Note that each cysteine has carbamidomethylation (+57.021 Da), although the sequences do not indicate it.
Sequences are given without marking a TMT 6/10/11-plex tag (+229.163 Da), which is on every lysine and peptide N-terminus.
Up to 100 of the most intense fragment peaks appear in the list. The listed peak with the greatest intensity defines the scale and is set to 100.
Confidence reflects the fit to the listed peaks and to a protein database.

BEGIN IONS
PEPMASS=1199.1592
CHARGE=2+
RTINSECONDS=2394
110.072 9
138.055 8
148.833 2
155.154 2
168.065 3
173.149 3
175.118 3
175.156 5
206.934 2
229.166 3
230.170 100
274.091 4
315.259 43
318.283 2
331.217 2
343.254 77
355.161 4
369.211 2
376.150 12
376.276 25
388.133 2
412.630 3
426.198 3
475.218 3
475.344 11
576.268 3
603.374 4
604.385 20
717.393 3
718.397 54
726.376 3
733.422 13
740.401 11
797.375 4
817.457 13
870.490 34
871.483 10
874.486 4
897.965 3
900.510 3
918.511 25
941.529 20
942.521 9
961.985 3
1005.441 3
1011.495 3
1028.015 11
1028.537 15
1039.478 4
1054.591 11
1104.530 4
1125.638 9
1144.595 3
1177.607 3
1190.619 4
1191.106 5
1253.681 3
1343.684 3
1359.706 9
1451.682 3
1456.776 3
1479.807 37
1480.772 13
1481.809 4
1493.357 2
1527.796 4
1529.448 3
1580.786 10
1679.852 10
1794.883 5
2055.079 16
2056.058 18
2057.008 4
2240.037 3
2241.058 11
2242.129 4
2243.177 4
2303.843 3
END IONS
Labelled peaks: 376.276 = y(1) | 475.344 = y(2) | 604.385 = y(3) | 733.422 = y(4) | 870.490 = y(5) | 941.529 = y(6) | 1054.591 = y(7) | 1125.638 = y(8) | 1253.681 = y(9) | 1479.807 = y(11) | 740.401 = y(11)(2+) | 897.965 = y(14)(2+) | 2055.079 = y(16) | 1028.015 = y(16)(2+) | 343.254 = b(1) | 603.374 = b(3) | 718.397 = b(4) | 817.457 = b(5) | 918.511 = b(6) | 1144.595 = b(8) | 1343.684 = b(10) | 1456.776 = b(11) | 1527.796 = b(12) | 961.985 = b(15)(2+) | 900.510 = b(6)-H2O | 315.259 = a(1) | 355.161 = int PEQ | 376.150 = int PYD | 426.198 = int PEQA | 475.218 = int PYDV | 576.268 = int PYDVT | 110.072 = imm H | 230.170 = tag ion
Rank 1: LPYDVTPEQALAHEEVK
Conf.: 0.99
Formula: C103[13C]8H175N23[15N]2O33
Calculated monoisotopic mass: 2396.2993 Da
Precursor error: +1.9 ppm
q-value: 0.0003
From protein: Ras GTPase-activating-like protein IQGAP1 (IQGAP1, P46940)
Order not shown by the fragments: P2-Y3, P7-E8

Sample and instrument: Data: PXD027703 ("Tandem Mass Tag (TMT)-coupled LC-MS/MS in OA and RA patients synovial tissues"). Organism of origin: Homo sapiens. Peptides were produced with trypsin as the protease. Fragmentation was carried out by HCD, with Q Exactive as the instrument.